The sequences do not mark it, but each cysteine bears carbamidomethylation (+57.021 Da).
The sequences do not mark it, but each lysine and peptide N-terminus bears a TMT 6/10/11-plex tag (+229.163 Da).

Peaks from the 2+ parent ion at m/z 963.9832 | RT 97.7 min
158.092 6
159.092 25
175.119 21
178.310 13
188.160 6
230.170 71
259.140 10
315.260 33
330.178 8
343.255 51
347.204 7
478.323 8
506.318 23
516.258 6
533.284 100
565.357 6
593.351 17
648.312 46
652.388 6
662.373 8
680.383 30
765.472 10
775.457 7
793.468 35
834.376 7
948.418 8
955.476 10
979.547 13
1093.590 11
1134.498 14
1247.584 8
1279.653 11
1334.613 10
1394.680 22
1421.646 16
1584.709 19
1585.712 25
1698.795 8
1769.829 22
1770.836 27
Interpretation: LYSSLWNADDWATR - fairly high, 90%; alternatively IYSSLWNADDWATR - very low, 5%
I/L variants: identical fragment masses.
Elemental formula: C85[13C]4H128N21[15N]O26
Precursor mass error: +2.3 ppm
Neutral mass: 1925.952 Da
Stretches of unproven order: A8-D9, A12-T13
Fragment annotation, assuming the first: y1+ at 175.12, y3+ at 347.20, y4+ at 533.28, y5+ at 648.31, y7+ at 834.38, y8+ at 948.42, y9+ at 1134.50, y10+ at 1247.58, y11+ at 1334.61, y12+ at 1421.65, y13+ at 1584.71, b1+ at 343.26, b2+ at 506.32, b3+ at 593.35, b4+ at 680.38, b5+ at 793.47, b6+ at 979.55, b7+ at 1093.59, b9+ at 1279.65, b10+ at 1394.68, y1-NH3+ at 158.09, y2-NH3+ at 259.14, y3-NH3+ at 330.18, y4-NH3+ at 516.26, b4-H2O+ at 662.37, b5-H2O+ at 775.46, a1+ at 315.26, a2+ at 478.32, a3+ at 565.36, a4+ at 652.39, a5+ at 765.47, parent-NH3++ at 955.48, immonium W at 159.09, cleaved tag at 230.17, y13+ 13C at 1585.71

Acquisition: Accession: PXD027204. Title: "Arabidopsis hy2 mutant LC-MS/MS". Species of origin: Arabidopsis thaliana. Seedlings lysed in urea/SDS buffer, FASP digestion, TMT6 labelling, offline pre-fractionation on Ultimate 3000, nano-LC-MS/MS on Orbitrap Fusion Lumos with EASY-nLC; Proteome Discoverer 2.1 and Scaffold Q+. Proteins were digested with trypsin. Spectra from Orbitrap Fusion Lumos, fragmentation method HCD.